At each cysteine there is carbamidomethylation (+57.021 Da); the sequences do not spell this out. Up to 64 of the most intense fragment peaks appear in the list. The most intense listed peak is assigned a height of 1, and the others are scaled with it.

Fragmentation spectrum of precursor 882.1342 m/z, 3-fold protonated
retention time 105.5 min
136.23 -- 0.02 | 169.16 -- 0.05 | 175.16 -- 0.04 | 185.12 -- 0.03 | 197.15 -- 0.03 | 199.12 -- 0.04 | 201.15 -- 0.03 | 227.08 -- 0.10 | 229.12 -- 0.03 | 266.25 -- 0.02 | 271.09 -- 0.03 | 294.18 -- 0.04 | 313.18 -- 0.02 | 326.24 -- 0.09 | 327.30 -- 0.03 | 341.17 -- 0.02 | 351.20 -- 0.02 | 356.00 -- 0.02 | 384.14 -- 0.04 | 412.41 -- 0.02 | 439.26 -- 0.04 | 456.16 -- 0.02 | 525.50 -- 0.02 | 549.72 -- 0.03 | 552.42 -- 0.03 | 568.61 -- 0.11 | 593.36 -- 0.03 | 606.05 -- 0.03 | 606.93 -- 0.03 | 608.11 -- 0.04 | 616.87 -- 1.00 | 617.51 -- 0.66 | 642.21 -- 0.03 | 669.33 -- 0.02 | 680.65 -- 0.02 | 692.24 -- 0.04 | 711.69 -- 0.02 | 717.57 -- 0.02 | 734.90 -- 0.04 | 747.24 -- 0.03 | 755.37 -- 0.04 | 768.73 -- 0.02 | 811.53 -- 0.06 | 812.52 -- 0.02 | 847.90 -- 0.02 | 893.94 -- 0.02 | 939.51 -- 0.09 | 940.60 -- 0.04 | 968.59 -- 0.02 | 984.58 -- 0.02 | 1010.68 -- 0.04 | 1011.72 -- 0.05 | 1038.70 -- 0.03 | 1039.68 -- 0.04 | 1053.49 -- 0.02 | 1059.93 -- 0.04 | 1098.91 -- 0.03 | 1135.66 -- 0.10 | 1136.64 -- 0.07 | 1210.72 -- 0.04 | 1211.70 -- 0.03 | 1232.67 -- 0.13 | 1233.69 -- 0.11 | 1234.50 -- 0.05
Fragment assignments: 175.16 y1, 593.36 y5, 811.53 y7, 939.51 y9, 1135.66 y11, 568.61 y11++, 1232.67 y12, 616.87 y12++, 227.08 b2, 326.24 b3, 439.26 b4, 552.42 b5, 1010.68 b9, 229.12 y2-NH3, 341.17 y3-H2O, 1210.72 b11-H2O, 199.12 a2, 136.23 Imm-Y, 812.52 y7 M+1, 940.60 y9 M+1, 1136.64 y11 M+1, 1233.69 y12 M+1
Best candidate: LIVILNDNDMSIAPPVGAMSAYLAR
Reliability: 99%
Modifications: none; Elemental formula: C117H194N30O35S2; Monoisotopic mass: 2643.3764 Da; Precursor mass error: +1.6 ppm; Matched intensity: 55%; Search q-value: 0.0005; From protein: 1-deoxy-D-xylulose-5-phosphate synthase (dxs, A0A2N9ATQ0); Protein positions: 186-210; Neutral mass: 2643.381 Da; Residues the ladder does not order: N6-D9, M10-A13, P15-V16, G17-A18, M19-S20, A21-A24

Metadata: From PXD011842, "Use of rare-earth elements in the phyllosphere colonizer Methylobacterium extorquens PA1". The specimen is from Methylorubrum extorquens PA1. Experimental condition: strain: PA1; material: bacterial cells. Peptides were generated by digestion with trypsin. Fragment spectra were generated by HCD and measured on Orbitrap Fusion. Low-resolution MS/MS; allow 0.5 m/z on fragment masses.